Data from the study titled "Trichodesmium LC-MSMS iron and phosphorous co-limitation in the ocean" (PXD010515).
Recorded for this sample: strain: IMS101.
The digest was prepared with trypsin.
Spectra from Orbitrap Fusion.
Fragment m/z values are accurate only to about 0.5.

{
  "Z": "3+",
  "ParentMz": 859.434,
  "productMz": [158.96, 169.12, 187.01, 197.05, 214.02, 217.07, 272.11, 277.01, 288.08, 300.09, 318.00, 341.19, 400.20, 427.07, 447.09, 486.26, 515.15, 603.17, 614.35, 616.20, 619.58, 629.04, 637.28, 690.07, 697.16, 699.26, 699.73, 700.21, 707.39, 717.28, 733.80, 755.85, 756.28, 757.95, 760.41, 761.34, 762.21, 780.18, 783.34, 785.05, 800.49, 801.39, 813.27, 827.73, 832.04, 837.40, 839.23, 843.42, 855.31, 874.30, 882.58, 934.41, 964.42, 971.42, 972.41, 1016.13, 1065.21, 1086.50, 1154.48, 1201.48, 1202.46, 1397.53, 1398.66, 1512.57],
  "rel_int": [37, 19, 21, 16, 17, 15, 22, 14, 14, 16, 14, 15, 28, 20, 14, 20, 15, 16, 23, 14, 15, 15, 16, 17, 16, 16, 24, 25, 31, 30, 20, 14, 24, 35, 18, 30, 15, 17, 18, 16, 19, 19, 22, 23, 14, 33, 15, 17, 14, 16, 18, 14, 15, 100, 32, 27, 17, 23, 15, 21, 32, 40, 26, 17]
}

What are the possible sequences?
{"SVTDTFTVNVDPVDDPLFVDKPR": "high"}

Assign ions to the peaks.
y2 +PR = 272.11; y3 +K = 400.20; y4 +D = 515.15; y5 +V = 614.35; y6 +F = 761.34; y7 +L = 874.30; y8 +P = 971.42; y9 +D = 1086.50; y12 +PVD = 1397.53; y12^2 = 699.73; y13 +D = 1512.57; b2 +SV = 187.01; b3 +T = 288.08; a2 = 158.96; y8^2 or b5-H2O = 486.26; y10 or b22^2 = 1201.48; y6 M+1 = 762.21; y8 M+1 = 972.41; y12 M+1 = 1398.66